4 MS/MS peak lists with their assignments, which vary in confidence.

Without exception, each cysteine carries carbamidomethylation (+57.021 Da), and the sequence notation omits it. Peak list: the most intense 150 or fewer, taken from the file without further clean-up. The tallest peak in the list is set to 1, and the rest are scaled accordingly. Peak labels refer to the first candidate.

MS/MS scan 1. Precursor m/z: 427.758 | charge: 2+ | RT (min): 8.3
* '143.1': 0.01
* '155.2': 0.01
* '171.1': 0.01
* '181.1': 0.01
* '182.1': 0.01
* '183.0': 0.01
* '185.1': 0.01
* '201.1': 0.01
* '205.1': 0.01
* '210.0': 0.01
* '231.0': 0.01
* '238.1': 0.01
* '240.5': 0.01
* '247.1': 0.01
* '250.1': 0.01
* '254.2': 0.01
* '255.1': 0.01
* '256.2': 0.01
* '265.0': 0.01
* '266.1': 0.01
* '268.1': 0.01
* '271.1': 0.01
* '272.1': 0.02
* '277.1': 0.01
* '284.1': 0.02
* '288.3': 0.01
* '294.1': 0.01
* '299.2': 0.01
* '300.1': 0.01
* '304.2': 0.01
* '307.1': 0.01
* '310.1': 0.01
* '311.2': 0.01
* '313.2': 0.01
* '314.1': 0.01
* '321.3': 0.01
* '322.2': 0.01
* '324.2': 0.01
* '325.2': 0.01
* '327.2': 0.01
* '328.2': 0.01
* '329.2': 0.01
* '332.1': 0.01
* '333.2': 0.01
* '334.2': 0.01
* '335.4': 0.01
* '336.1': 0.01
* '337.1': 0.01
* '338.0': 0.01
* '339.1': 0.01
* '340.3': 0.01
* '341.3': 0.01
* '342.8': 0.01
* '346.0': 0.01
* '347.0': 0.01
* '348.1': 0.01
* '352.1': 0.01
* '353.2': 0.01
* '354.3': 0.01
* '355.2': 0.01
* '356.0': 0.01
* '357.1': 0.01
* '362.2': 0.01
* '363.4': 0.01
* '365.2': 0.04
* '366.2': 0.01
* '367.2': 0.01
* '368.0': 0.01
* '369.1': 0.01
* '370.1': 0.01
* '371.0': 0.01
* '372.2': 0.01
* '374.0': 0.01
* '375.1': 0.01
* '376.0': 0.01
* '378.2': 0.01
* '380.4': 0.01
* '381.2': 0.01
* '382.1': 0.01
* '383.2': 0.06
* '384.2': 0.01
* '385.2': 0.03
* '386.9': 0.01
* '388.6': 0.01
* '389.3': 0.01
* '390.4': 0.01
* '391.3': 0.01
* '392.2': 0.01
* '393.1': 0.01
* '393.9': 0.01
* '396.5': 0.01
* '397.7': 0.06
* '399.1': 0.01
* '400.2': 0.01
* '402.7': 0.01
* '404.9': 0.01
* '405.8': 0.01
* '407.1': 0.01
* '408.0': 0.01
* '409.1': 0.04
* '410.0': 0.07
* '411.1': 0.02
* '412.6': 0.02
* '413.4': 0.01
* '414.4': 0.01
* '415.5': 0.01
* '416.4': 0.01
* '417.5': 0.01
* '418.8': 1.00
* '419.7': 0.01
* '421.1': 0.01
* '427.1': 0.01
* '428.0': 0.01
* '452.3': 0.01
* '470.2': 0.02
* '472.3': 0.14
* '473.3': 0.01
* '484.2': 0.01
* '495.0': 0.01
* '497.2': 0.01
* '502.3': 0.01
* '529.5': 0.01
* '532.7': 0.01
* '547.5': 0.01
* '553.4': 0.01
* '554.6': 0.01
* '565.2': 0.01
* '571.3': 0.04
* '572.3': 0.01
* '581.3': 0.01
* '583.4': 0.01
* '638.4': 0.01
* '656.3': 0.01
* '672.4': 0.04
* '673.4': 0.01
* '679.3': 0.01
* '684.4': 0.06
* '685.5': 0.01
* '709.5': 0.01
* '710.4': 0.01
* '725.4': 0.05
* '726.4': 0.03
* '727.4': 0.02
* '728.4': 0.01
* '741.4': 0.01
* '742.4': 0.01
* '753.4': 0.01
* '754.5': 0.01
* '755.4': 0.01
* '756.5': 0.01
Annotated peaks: no ion series assigned
Plausible peptides: unidentified

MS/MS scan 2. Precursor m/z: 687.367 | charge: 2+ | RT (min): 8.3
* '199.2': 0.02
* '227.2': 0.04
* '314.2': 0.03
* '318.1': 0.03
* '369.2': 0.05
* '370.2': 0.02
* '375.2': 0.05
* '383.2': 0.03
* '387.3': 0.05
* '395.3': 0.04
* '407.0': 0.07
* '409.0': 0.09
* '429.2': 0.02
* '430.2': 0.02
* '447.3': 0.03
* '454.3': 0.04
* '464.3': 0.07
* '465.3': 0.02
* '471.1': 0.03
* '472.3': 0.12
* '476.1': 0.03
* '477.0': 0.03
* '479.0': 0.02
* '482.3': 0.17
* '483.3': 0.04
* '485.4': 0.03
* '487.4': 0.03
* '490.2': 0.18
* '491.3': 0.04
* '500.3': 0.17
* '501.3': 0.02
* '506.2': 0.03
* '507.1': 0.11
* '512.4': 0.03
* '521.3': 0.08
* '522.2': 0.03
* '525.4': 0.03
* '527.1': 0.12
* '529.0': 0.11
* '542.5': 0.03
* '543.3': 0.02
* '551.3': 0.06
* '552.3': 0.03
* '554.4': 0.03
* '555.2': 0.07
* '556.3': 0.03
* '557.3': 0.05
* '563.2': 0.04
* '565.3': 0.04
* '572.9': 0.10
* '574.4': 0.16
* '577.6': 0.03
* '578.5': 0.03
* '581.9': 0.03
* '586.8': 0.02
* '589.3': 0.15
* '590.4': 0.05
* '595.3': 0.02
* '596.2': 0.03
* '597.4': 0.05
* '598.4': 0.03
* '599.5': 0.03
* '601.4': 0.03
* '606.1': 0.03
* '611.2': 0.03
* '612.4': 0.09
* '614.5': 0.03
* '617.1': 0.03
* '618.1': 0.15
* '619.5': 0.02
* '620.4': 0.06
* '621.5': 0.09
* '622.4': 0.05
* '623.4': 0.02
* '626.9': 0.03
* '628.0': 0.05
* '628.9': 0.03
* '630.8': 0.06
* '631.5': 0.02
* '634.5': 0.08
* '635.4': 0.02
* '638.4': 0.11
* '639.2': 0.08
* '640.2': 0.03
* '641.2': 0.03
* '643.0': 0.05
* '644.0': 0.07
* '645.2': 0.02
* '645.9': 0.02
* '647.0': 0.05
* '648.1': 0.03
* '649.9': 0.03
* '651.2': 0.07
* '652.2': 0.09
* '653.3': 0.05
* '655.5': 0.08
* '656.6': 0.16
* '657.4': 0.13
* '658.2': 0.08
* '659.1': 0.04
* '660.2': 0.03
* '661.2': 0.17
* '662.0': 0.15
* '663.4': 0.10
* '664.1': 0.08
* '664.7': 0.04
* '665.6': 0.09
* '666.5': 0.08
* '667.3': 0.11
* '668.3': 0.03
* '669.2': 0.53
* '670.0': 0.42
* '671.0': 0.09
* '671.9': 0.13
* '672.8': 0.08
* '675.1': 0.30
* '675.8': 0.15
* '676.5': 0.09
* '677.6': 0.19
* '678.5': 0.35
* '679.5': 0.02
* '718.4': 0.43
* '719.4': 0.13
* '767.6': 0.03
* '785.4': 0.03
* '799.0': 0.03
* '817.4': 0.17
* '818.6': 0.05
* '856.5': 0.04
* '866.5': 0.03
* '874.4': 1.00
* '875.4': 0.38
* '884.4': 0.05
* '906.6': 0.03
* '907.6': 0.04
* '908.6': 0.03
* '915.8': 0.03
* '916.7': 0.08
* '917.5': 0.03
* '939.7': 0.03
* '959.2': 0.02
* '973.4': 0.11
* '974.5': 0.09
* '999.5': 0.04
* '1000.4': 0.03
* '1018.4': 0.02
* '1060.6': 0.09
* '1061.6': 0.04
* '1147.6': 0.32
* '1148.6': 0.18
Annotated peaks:
375.2  y3 +AER
490.2  y4 +D
589.3  y5 +V
718.4  y6 +E
817.4  y7 +V
874.4  y8 +G
973.4  y9 +V
1060.6  y10 +S
1147.6  y11 +S
574.4  y11++
227.2  b2 +IL
314.2  b3 +S
500.3  b5 +SV
557.3  b6 +G
785.4  b8 +VE
999.5  b10 +VD
383.2  b4-H2O
482.3  b5-H2O
638.4  b7-H2O
866.5  b9-H2O
199.2  a2
472.3  a5
678.5  p-H2O++
483.3  b5-H2O M+1
491.3  y4 M+1
501.3  b5 M+1
590.4  y5 M+1
719.4  y6 M+1
818.6  y7 M+1
875.4  y8 M+1
1061.6  y10 M+1
1148.6  y11 M+1
Plausible peptides:
1. ILSSVGVEVDAER: 0.99
Chemical formula: C58H100N16O22 | Monoisotopic mass: 1372.7198 Da | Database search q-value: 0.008 | Residues whose order the peaks leave open: A11-R13

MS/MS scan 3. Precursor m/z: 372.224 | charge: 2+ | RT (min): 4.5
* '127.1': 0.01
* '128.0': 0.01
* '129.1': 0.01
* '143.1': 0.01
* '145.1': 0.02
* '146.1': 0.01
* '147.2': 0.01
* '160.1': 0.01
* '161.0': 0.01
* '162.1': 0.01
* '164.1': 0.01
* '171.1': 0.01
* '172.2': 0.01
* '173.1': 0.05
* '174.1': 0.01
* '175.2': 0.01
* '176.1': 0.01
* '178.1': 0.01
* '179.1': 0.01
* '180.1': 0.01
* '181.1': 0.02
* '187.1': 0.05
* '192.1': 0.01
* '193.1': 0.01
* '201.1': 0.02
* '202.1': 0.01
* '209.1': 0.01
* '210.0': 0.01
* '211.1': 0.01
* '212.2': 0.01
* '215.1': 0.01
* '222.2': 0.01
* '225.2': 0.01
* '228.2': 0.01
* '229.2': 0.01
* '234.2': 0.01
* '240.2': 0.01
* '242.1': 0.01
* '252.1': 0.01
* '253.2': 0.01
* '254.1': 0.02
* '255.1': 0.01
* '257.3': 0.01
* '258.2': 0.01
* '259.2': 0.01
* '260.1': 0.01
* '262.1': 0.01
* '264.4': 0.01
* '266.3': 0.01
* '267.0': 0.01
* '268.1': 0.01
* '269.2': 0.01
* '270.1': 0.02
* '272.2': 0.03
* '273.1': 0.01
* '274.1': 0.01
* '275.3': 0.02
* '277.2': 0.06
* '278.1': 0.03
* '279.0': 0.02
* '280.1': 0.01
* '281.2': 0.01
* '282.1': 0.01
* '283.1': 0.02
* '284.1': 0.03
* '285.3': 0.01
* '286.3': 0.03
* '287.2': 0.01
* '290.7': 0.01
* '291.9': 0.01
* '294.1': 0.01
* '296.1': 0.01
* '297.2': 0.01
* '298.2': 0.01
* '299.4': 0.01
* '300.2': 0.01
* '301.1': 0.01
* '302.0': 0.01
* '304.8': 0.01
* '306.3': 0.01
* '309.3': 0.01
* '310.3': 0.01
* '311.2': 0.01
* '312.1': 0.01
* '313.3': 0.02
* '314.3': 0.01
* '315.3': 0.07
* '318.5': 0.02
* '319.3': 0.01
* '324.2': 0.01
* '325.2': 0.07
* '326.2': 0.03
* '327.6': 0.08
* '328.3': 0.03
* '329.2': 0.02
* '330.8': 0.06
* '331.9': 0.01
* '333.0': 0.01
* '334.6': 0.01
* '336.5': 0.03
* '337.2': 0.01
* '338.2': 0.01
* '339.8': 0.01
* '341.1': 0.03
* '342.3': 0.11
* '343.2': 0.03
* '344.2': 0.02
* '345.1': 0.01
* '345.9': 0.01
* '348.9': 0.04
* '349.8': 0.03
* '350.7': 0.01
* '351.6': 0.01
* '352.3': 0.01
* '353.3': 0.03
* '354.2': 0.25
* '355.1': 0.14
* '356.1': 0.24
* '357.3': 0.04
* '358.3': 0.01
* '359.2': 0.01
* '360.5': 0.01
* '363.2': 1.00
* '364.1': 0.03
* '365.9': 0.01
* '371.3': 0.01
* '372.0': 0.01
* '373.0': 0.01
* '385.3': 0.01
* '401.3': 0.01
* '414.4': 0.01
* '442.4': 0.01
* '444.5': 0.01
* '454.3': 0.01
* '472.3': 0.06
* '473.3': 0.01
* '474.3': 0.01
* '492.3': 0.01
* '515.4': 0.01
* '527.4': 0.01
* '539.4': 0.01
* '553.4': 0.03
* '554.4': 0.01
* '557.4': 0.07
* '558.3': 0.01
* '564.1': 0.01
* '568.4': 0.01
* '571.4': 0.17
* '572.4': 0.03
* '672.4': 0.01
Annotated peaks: no ion series assigned
Plausible peptides: unidentified

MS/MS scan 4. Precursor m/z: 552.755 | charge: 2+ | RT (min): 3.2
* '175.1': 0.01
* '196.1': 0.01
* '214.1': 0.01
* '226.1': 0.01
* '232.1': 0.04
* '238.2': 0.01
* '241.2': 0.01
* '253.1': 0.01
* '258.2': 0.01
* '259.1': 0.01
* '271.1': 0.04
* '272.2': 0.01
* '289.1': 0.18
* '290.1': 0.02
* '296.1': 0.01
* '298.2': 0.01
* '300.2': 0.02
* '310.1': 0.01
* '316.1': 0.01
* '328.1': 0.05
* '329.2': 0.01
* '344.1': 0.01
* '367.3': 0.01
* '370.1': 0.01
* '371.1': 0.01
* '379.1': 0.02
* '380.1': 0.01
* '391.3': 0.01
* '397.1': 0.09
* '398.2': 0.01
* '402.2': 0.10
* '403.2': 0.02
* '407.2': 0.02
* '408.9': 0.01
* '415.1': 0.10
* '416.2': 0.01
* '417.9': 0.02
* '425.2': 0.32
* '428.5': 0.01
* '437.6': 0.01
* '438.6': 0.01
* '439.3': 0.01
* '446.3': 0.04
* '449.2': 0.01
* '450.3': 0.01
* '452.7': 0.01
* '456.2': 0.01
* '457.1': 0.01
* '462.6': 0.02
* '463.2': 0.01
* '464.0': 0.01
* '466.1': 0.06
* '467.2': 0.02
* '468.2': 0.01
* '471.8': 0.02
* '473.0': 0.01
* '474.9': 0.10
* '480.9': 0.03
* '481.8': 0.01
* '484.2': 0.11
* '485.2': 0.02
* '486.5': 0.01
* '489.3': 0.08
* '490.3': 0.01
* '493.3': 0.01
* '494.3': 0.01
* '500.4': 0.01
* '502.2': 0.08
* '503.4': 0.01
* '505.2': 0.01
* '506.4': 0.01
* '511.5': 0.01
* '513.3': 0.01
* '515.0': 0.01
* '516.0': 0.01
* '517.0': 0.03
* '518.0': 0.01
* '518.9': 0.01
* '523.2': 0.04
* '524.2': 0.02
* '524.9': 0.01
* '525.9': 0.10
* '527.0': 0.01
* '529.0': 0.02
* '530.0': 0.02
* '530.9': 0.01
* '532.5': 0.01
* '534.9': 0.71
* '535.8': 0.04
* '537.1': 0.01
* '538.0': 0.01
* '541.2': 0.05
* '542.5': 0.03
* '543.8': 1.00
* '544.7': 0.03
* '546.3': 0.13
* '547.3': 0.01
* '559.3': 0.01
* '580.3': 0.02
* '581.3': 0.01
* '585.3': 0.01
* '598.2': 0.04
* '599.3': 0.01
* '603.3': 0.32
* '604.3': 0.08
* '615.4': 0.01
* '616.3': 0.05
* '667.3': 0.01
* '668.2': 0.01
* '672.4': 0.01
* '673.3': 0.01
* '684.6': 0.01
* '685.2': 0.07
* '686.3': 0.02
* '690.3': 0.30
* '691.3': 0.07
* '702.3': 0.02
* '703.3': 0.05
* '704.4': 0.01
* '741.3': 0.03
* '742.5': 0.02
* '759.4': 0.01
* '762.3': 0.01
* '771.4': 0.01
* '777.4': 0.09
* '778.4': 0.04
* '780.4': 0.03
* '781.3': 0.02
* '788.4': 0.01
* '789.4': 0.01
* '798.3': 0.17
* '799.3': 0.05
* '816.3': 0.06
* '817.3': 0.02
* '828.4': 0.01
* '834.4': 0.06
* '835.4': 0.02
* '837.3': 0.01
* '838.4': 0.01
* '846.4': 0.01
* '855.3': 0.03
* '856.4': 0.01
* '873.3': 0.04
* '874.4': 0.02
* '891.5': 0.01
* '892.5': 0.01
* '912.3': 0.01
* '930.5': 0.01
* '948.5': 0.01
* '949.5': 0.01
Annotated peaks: no ion series assigned
Plausible peptides: not identified

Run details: Material from Drosophila melanogaster was analysed. The study asks how the ER protein Gore-tex/Osiris23 (Gox) drives nanopore formation in Drosophila olfactory hair cuticle through ER-phagy and endocytosis. Affinity purification mass spectrometry of tagged Gox expressed in S2 cells was used to find interacting proteins, and a PTM analysis mapped Gox ubiquitination sites. Protease for the digest: trypsin. The fragment scans are low resolution (about ±0.5 m/z).